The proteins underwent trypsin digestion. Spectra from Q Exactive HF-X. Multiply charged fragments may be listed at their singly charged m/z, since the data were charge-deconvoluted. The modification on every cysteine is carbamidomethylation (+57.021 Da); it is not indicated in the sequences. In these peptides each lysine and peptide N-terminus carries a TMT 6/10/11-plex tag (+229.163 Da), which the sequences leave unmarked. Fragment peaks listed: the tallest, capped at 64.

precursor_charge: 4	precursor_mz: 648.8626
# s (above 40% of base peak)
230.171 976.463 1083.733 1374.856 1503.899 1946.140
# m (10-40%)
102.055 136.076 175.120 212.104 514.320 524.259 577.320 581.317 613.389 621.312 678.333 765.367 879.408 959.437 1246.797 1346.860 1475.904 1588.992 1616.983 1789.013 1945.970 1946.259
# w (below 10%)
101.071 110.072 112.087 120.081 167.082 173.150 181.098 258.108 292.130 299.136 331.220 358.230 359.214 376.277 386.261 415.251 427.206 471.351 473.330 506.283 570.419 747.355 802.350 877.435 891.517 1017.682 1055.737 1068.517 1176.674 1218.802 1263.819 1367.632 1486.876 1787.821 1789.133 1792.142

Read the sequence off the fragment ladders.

Charge 4+ and m/z 648.8626 put the neutral mass of the precursor at 2591.421 Da.

y ladder from the C-terminus, baseline water + proton = 19.018:
y1 175.120: +156.102 = R
y3 427.206: +252.086 = a gap that may be D + H (this step gives no order)
y4 524.259: +97.053 = P
y5 621.312: +97.053 = P
y6 678.333: +57.021 = G
y7 765.367: +87.034 = S
y8 879.408: +114.041 = N
y9 976.463: +97.055 = P
Intact peptide (MH+) less the final y ion: 1615.97 = a gap that this step does not resolve

b series, reading in from the N-terminus, initial value a proton (1.007):
b1 358.230: +357.223 = Q with the terminal +229.16
b2 415.251: +57.021 = G
b3 514.320: +99.069 = V
b4 613.389: +99.069 = V
b6 1083.733: +470.344 = a gap that may be K(+229.16) + L/I (this step gives no order)
b7 1246.797: +163.064 = Y
b8 1374.856: +128.059 = Q
b9 1503.899: +129.043 = E
b10 1616.983: +113.084 = L/I

Result: QGVV(470.344 Da)YQELPNSGPP(252.086 Da)R, incomplete where a mass is shown. Each L may be isoleucine.

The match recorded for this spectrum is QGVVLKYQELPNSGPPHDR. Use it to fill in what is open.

LK(+229.16) weighs 470.342, for the gap of 470.344.
HD weighs 252.086, for the gap of 252.086.
Whole peptide: calculated 2591.423 Da, measured 2591.421.

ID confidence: near certain
Fragment assignments: Q immonium 101.071, E immonium 102.055, H immonium 110.072, R-NH3 immonium 112.087, Y immonium 136.076, y1+ 175.120, internal-PN 212.104, intact tag 230.171, internal-QE 258.108, internal-YQ 292.130, internal-PNS 299.136, b1+ 358.230, b2+ 415.251, y3+ 427.206, internal-LK 471.351, b3+ 514.320, y4+ 524.259, internal-VLK 570.419, b4+ 613.389, y5+ 621.312, y6+ 678.333, y7-H2O+ 747.355, y7+ 765.367, y8+ 879.408, y9-NH3+ 959.437, y9+ 976.463, a6+ 1055.737, b6+ 1083.733, a7+ 1218.802, b7+ 1246.797, a8+ 1346.860, b8+ 1374.856, a9+ 1475.904, b9-NH3+ 1486.876, b9+ 1503.899, a10+ 1588.992, b10+ 1616.983